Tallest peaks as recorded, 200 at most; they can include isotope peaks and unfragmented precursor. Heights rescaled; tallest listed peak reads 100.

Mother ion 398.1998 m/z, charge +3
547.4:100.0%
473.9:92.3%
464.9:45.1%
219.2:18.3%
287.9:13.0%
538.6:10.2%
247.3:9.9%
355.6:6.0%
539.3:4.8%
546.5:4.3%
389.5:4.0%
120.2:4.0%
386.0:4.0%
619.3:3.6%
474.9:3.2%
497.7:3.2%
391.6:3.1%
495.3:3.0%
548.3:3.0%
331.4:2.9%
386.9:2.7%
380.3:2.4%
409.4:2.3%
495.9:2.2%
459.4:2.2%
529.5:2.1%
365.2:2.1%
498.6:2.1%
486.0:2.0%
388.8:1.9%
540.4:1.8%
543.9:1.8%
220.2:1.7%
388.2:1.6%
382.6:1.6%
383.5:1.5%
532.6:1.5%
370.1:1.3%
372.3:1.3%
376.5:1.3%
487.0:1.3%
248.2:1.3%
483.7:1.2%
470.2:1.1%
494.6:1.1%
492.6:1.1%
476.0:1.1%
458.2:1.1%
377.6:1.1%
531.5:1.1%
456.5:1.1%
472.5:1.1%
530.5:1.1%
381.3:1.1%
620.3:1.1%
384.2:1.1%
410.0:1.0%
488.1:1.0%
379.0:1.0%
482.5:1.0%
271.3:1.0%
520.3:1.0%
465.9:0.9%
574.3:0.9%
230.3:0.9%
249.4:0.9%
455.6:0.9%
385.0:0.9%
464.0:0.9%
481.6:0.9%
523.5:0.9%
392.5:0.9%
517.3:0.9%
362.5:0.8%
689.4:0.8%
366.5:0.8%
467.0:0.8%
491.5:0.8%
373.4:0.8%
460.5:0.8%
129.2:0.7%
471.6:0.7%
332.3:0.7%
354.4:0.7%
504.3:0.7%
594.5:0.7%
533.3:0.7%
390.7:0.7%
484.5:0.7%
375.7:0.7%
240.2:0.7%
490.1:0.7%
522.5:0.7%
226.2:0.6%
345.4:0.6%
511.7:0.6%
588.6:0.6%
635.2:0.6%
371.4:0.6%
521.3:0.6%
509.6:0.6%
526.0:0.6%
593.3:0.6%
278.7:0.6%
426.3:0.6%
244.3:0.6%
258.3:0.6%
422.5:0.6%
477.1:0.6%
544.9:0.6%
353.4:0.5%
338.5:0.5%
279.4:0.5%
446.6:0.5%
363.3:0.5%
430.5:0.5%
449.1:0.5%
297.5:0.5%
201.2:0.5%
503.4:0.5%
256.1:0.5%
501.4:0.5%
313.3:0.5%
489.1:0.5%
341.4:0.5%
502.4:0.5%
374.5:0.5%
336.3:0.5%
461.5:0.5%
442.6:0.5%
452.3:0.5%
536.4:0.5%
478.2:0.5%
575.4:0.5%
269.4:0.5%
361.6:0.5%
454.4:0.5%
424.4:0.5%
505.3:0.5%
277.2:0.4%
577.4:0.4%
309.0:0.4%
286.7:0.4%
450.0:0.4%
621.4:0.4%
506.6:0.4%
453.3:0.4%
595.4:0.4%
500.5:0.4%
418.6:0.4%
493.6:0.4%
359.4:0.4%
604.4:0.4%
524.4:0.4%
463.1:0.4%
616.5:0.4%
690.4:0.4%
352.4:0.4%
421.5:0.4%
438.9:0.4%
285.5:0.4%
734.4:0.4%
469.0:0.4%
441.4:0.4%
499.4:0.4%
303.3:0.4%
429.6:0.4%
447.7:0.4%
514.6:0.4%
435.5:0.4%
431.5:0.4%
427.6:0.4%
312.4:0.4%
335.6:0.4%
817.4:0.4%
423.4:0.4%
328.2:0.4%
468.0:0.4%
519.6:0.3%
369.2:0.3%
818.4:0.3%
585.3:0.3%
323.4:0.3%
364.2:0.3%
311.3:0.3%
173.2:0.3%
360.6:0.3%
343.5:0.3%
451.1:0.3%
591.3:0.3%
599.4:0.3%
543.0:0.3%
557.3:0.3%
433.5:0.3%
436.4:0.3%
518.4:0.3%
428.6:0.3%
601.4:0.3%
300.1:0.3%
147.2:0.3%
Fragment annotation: y3 = 331.4 | y4 = 459.4 | y5++ = 287.9 | y7++ = 409.4 | y8++ = 473.9 | y9++ = 547.4 | b2 = 247.3 | b5 = 619.3 | y8-H2O++ = 464.9 | y9-H2O++ = 538.6 | a2 = 219.2 | imm(F) = 120.2 | y4 isotope = 460.5 | b5 isotope = 620.3
Potential peptides:
* VFEQDDKPSK [near certain, 99%]
Formula: C52H81N13O19
Monoisotopic mass: 1191.5772 Da
Share of listed intensity explained: 65%
Precursor neutral mass: 1191.578 Da

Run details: This one is from Magallana gigas. Sample details: material: gill mitochondria; extract: phosphoprotein-enriched mitochondrial proteins. For digestion, trypsin was used. MS2 resolution: low (0.5 m/z tolerance).